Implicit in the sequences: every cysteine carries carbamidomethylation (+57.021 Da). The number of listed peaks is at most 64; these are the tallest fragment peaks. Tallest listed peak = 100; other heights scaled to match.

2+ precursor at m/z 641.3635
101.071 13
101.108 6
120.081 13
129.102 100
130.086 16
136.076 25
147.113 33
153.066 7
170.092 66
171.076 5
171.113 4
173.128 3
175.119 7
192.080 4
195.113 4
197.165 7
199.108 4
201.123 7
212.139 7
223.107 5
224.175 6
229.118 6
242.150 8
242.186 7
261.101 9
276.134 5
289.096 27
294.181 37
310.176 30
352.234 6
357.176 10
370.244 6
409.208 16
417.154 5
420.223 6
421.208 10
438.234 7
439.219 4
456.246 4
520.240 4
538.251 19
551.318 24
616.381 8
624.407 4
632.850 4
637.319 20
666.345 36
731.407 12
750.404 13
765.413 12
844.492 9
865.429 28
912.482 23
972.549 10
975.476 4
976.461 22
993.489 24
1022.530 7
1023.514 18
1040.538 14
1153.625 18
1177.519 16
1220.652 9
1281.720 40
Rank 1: KLQFVN(+0.98)LQYK (99%)
Modifications: deamidation on N6
Precursor error: -0.3 ppm
Matched intensity: 56%
Cleavages seen: 9 of 9
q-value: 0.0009
Observed mass: 1280.712 Da
Order taken from the database: none
Fragment assignments:
m/z 101.071: imm Q
m/z 101.108: a1
m/z 120.081: imm F
m/z 129.102: y1-H2O
m/z 130.086: y1-NH3
m/z 136.076: imm Y
m/z 147.113: y1
m/z 224.175: b2-H2O
m/z 242.186: b2
m/z 310.176: y2
m/z 352.234: b3-H2O
m/z 357.176: int N(+0.98)LQ
m/z 370.244: b3
m/z 420.223: y3-H2O
m/z 421.208: y3-NH3
m/z 438.234: y3
m/z 456.246: int VN(+0.98)LQ
m/z 520.240: int N(+0.98)LQY
m/z 551.318: y4
m/z 616.381: b5
m/z 632.850: prec-NH3++
m/z 666.345: y5
m/z 731.407: b6
m/z 765.413: y6
m/z 844.492: b7
m/z 912.482: y7
m/z 972.549: b8
m/z 1023.514: y8-NH3
m/z 1040.538: y8
m/z 1153.625: y9
m/z 1281.720: prec

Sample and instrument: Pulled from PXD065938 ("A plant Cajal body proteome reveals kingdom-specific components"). Biological source: Nicotiana benthamiana. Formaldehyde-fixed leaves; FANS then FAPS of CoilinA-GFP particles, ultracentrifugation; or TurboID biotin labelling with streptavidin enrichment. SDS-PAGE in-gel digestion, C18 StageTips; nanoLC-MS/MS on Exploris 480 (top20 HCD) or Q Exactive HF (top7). Sample details: material: leaf; extract: streptavidin-enriched biotinylated proteins; treatment: biotin labelling; method: Q Exactive HF, top7; pooled peak list. Enzyme: trypsin. Fragment peaks have been charge-reduced to 1+ wherever their charge could be determined.